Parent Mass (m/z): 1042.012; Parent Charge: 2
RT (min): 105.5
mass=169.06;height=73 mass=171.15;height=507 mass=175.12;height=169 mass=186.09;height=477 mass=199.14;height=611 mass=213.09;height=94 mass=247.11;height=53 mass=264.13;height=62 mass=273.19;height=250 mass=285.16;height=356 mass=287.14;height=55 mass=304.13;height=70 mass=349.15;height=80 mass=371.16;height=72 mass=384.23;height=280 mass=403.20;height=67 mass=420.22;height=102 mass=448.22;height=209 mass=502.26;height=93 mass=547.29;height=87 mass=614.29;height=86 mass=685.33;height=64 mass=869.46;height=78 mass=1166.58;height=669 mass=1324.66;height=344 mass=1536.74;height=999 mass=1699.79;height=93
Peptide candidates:
* VVGQYPDGTPAEALAYFER | very high, 99%
Mods: none; Share of listed intensity explained: 87%; Cleavages seen: 9 of 18; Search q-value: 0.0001; Neutral mass: 2082.009 Da; Residues the ladder does not order: G3-Q4, P6-D7, G8-T9, P10-E12, A13-L14, Y16-E18
Fragment assignments: 175.12 is y1+ | 614.29 is y4+ | 685.33 is y5+ | 869.46 is y7+ | 1166.58 is y10+ | 1324.66 is y12+ | 1536.74 is y14+ | 1699.79 is y15+ | 199.14 is b2+ | 384.23 is b4+ | 547.29 is b5+ | 287.14 is y2-NH3+ | 171.15 is a2+ | 186.09 is internal-GQ | 213.09 is internal-PD | 285.16 is internal-VGQ | 349.15 is internal-GQY | 371.16 is internal-PDGT | 448.22 is internal-VGQY

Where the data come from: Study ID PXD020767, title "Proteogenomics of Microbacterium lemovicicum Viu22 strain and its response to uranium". The sample was obtained from Microbacterium sp. LEw-1055. Proteolysis was carried out with trypsin. The instrument was Q Exactive HF.